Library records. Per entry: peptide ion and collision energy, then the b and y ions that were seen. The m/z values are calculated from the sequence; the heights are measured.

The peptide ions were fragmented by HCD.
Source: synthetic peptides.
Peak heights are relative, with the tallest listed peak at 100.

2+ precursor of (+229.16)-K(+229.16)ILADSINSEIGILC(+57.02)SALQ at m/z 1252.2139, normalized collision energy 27
147.076 9 y_1
260.160 13 y_2
331.198 4 y_3
418.230 10 y_4
578.260 24 y_5
587.428 8 b_1
691.344 34 y_6
700.512 7 b_2
700.929 3 b_9++
765.451 24 b_10++
804.428 4 y_7
813.596 9 b_3
821.993 39 b_11++
850.503 76 b_12++
861.450 18 y_8
884.633 7 b_4
907.045 100 b_13++
963.587 73 b_14++
974.534 9 y_9
999.660 34 b_5
1043.603 39 b_15++
1087.119 29 b_16++
1103.577 2 y_10
1122.637 70 b_17++
1179.179 77 b_18++
1190.609 2 y_11
1199.776 12 b_7
1304.651 2 y_12
1313.819 7 b_8
1400.851 4 b_9
1504.768 2 y_14
1529.894 10 b_10
1642.978 14 b_11
1700.000 3 b_12
1813.083 6 b_13
1926.168 3 b_14

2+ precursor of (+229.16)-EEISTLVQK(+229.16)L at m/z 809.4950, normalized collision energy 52
359.213 68 b_1
488.255 100 b_2
489.360 9 y_2
601.339 28 b_3
617.418 4 y_3
688.371 32 b_4
716.487 3 y_4
789.419 19 b_5
902.503 5 b_6
1001.572 2 b_7

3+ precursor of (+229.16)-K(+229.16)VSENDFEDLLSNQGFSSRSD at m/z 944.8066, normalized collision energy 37
294.218 4 b_1++
343.752 4 b_2++
377.178 1 y_3
387.268 4 b_3++
451.789 8 b_4++
464.210 3 y_4
508.811 7 b_5++
551.242 6 y_5
566.324 75 b_6++
587.428 7 b_1
639.858 11 b_7++
686.497 3 b_2
698.310 3 y_6
704.380 14 b_8++
755.332 15 y_7
761.893 100 b_9++
773.529 1 b_3
818.435 12 b_10++
874.977 2 b_11++
883.390 5 y_8
902.571 1 b_4
975.515 2 b_13++
997.433 7 y_9
1016.614 2 b_5
1084.465 22 y_10
1131.641 6 b_6
1197.549 10 y_11
1310.634 5 y_12
1425.661 3 y_13
1522.779 2 b_9

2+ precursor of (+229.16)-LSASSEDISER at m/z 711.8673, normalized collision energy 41
175.119 72 y_1
304.162 6 y_2
343.254 33 b_1
391.194 11 y_3
430.286 24 b_2
501.323 20 b_3
504.278 100 y_4
588.355 23 b_4
619.305 17 y_5
675.387 16 b_5
748.347 4 y_6
804.430 16 b_6
835.379 5 y_7
919.457 88 b_7
922.411 11 y_8
993.448 9 y_9
1032.541 6 b_8
1080.480 32 y_10
1119.573 4 b_9

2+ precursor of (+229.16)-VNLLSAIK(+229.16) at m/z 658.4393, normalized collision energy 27
329.239 75 b_1
376.276 78 y_1
443.282 33 b_2
489.360 26 y_2
556.366 56 b_3
560.397 27 y_3
647.429 100 y_4
669.450 80 b_4
756.482 20 b_5
760.513 48 y_5
940.603 37 b_7
987.640 52 y_7

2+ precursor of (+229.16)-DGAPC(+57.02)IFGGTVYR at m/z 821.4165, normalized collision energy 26
175.119 27 y_1
338.182 4 y_2
345.197 54 b_1
402.219 16 b_2
437.251 3 y_3
473.256 100 b_3
570.308 2 b_4
585.292 7 y_10++
595.320 3 y_5
652.341 14 y_6
730.339 12 b_5
799.410 48 y_7
843.423 26 b_6
912.494 7 y_8
990.492 14 b_7
1047.513 5 b_8
1072.524 4 y_9
1104.535 6 b_9
1169.577 96 y_10
1205.582 10 b_10
1240.614 9 y_11
1297.636 52 y_12
1304.651 12 b_11
1467.714 15 b_12